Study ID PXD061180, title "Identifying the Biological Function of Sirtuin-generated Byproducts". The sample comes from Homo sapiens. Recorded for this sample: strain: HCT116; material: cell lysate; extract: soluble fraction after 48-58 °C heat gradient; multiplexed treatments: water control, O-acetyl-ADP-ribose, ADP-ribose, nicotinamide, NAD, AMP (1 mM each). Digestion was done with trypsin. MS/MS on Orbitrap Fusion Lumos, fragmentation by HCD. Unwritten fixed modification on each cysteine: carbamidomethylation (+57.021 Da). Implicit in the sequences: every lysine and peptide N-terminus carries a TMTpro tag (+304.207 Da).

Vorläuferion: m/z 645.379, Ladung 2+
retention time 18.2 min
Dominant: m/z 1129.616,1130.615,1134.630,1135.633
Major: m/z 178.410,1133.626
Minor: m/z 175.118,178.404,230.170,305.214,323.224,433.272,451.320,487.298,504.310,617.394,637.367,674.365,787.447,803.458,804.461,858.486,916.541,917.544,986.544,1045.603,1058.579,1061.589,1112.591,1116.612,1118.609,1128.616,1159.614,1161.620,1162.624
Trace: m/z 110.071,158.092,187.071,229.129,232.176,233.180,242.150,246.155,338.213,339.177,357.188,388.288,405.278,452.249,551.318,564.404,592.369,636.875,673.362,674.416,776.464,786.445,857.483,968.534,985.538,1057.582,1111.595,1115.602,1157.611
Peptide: QALGELQAR
Match probability: 0.90
Modified residues: only the fixed ones; Chemical formula: C49[13C]7H97N15[15N]2O17; Theoretical neutral mass: 1288.7424 Da; Matched intensity: 15%; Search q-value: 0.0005; Protein's organism: Homo sapiens
Peak annotations:
158.092,y1-NH3
175.118,y1
229.129,y2-NH3
246.155,y2
305.214,cleaved tag
357.188,y3-NH3
405.278,a1
433.272,b1
487.298,y4
504.310,b2
617.394,b3
673.362,y6
674.416,b4
786.445,y7
803.458,b5
857.483,y8
916.541,b6